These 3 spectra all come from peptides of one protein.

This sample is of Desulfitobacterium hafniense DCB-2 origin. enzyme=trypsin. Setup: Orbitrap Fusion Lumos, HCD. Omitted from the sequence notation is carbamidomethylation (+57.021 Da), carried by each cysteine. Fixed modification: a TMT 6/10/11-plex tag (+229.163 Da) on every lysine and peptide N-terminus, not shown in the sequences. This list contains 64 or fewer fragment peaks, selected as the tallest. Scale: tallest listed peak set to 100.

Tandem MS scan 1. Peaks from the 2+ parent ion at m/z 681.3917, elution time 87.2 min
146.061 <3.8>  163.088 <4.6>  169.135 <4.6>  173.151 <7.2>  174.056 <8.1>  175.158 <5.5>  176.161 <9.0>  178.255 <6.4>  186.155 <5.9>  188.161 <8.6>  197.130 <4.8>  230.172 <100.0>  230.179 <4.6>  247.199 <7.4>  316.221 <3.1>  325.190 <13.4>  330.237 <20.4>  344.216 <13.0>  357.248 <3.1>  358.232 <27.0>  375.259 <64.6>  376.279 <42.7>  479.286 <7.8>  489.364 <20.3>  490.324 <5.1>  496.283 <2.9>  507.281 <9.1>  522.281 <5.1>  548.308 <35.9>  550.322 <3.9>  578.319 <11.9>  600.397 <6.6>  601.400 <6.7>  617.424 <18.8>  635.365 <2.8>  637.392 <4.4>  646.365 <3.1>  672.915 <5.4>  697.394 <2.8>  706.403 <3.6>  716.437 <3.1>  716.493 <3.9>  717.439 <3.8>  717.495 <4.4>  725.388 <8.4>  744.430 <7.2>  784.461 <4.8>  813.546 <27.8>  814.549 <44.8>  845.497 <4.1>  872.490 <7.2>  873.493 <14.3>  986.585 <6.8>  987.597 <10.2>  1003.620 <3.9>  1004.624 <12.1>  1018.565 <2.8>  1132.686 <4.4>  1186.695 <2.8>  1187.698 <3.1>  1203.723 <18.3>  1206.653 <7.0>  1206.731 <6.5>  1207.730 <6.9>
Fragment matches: intact tag = 230.172 | a1+ = 316.221 | b1+ = 344.216 | y1+ = 376.279 | a2+ = 479.286 | y2+ = 490.324 | b2+ = 507.281 | a3+ = 550.322 | b3+ = 578.319 | y3+ = 637.392 | a4+ = 697.394 | b4+ = 725.388 | y4+ = 784.461 | y6+ = 1018.565
Proposed sequence: NYAFFNK
Probability correct: 0.99

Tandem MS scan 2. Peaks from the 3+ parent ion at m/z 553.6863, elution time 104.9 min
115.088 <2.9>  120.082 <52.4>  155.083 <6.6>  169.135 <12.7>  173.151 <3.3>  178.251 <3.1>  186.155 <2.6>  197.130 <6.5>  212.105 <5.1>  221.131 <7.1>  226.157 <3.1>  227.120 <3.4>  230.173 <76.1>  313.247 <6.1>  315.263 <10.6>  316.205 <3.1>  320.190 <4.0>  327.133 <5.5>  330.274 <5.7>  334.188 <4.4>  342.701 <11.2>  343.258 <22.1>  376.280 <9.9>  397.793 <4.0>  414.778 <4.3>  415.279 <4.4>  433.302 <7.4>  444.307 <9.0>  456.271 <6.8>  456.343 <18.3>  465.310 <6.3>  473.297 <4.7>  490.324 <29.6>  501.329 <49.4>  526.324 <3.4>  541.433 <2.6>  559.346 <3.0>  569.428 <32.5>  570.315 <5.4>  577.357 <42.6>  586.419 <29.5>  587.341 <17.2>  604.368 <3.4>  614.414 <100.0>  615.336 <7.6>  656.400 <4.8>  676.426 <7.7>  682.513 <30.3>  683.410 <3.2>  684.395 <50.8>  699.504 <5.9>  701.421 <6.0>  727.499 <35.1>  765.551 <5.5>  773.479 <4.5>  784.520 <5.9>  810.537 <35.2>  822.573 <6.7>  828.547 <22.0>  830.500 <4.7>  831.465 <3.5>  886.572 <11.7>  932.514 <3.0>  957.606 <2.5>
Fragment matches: intact tag = 230.173 | a1+ = 315.263 | b1+ = 343.258 | y1+ = 376.280 | y2+ = 433.302 | b2+ = 456.343 | y3-NH3+ = 473.297 | y3+ = 490.324 | a3+ = 541.433 | y4-H2O+ = 559.346 | b3+ = 569.428 | y4+ = 577.357 | y5+ = 676.426 | b4+ = 682.513 | b5-CH4SO+ = 765.551 | y6+ = 773.479 | b6-CH4SO+ = 822.573 | y7+ = 830.500 | b6+ = 886.572
Proposed sequence: ILLLM[Oxidation]GPVSGGK
Probability correct: 0.99

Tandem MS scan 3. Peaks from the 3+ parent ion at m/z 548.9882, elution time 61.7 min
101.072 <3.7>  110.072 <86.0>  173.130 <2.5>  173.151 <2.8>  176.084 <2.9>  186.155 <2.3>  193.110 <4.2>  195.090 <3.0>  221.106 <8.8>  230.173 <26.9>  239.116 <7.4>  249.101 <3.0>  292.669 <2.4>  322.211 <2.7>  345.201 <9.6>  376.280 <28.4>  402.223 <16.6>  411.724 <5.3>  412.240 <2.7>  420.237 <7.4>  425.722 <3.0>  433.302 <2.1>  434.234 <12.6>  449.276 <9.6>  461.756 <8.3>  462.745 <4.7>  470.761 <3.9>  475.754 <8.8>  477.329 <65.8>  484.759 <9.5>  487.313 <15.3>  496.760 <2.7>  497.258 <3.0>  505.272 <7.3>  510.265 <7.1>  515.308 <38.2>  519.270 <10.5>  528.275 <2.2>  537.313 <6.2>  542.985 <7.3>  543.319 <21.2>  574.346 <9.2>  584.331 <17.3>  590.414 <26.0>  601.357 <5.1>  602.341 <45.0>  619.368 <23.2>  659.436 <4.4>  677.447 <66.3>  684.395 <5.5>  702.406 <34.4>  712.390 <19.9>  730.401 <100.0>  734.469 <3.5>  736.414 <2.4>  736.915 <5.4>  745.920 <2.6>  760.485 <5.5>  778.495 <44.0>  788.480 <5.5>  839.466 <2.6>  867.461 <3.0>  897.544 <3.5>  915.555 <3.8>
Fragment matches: imm Q = 101.072 | imm H = 110.072 | int. HT-H2O = 221.106 | intact tag = 230.173 | int. HT = 239.116 | b1+ = 345.201 | y1+ = 376.280 | b2+ = 402.223 | b6-NH3++ = 425.722 | b6++ = 434.234 | y6-H2O++ = 449.276 | b7-H2O++ = 475.754 | y2+ = 477.329 | b7++ = 484.759 | a3+ = 487.313 | b3+ = 515.308 | b8-H2O++ = 519.270 | b8++ = 528.275 | prec-H2O+++ = 542.985 | a4+ = 574.346 | b4-H2O+ = 584.331 | y3+ = 590.414 | b4+ = 602.341 | y4-H2O+ = 659.436 | y4+ = 677.447 | a5+ = 702.406 | b5-H2O+ = 712.390 | b5+ = 730.401 | y5-H2O+ = 760.485 | y5+ = 778.495 | a6+ = 839.466 | b6+ = 867.461 | y6-H2O+ = 897.544 | y6+ = 915.555
Proposed sequence: DGLSQHTSITK
Probability correct: 0.99

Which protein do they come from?
Putative serine protein kinase, PrkA (Dhaf_3006, B8FYV6).

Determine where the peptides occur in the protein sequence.
NYAFFNK (61-67), ILLLMGPVSGGK (97-108), DGLSQHTSITK (443-453).

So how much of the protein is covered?
5%, that is 30 of 633 residues.